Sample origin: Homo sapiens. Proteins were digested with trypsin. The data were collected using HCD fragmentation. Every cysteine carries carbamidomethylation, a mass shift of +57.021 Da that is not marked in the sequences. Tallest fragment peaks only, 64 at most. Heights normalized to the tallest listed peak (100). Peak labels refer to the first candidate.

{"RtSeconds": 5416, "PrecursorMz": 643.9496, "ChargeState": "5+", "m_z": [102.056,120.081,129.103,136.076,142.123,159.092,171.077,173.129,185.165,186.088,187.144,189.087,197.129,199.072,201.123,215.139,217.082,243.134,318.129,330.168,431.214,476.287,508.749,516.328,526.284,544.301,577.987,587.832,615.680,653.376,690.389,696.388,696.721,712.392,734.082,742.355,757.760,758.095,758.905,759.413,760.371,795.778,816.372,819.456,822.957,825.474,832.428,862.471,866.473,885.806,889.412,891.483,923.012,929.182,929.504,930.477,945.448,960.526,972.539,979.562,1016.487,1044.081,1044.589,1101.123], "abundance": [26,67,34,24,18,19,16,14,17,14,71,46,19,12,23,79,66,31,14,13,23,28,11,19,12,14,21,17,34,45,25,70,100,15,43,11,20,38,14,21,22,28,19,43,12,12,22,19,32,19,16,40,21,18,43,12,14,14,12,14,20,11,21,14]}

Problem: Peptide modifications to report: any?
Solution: The answer is no.

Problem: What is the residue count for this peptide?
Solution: It contains 29 residues.

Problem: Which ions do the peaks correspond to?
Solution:
516.328	y4
832.428	y7 +NSD
960.526	y8 +K
587.832	y10++ +TI
758.905	y13++ +LND
822.957	y14++ +K
866.473	y15++ +S
577.987	y15+++
923.012	y16++ +L
615.680	y16+++
979.562	y17++ +L
653.376	y17+++
1044.081	y18++ +E
696.388	y18+++
734.082	y19+++ +L
757.760	y20+++ +A
795.778	y21+++ +N
819.456	y22+++ +A
891.483	y24+++ +SE
929.182	y25+++ +L
215.139	b2 +IT
431.214	b4 +SE
544.301	b5 +L
760.371	b7 +SE
945.448	b9 +AN
1016.487	b10 +A
862.471	b24+++
197.129	b2-H2O
526.284	b5-H2O
742.355	b7-H2O
187.144	a2
171.077	internal TS-H2O
173.129	internal LS-CO
186.088	internal AN
189.087	internal TS
199.072	internal SE-H2O
201.123	internal LS
217.082	internal SE
243.134	internal EL
318.129	internal TSE
330.168	internal SEL
102.056	immonium E
696.721	y18+++ 13C
758.095	y20+++ 13C
759.413	y13++ 13C
1044.589	y18++ 13C

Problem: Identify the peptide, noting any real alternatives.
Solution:
1) ITSELSEANALELLSKLNDTIKNSDKNVR | 99%

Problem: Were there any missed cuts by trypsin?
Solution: 3: after K16, K22 and K26.

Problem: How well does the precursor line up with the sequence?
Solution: By calculation the m/z is 643.9482, which means an error of +2.2 ppm.